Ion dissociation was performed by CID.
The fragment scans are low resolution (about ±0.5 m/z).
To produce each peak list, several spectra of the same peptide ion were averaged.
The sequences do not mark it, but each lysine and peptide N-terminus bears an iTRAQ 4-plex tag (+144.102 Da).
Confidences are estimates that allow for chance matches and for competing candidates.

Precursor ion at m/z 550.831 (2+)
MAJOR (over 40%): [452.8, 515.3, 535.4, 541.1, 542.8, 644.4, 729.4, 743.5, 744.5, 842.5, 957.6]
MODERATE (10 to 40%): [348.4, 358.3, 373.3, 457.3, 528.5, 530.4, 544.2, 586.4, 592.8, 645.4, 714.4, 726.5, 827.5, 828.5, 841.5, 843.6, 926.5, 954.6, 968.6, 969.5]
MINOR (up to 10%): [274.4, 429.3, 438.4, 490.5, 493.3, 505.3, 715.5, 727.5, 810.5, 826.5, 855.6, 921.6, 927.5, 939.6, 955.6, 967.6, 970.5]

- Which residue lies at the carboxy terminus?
  Arginine (R).

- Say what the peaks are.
  y2+ at 274.4, y4+ at 515.3, y5+ at 644.4, y6+ at 743.5, y7+ at 842.5, b2+ at 358.3, b3+ at 457.3, b4+ at 586.4, b5+ at 714.4, b6+ at 827.5, b7+ at 926.5, y6-NH3+ at 726.5, b6-NH3+ at 810.5, a3+ at 429.3, y5+ isotope at 645.4, b5+ isotope at 715.5, y6+ isotope at 744.5, b6+ isotope at 828.5, y7+ isotope at 843.6, b7+ isotope at 927.5

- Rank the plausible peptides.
  NVVEQLVR (almost certain)

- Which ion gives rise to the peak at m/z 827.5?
  Peak m/z 827.5 -> b6+: the first 6 residues (NVVEQL), charge 1+.

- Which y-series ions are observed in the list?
  y2, y4, y5, y6 and y7.

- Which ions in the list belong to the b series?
  b2, b3, b4, b5, b6 and b7.

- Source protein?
  Glycolate oxidase 1 (GLO1, Q9LRR9), residues 135 to 142.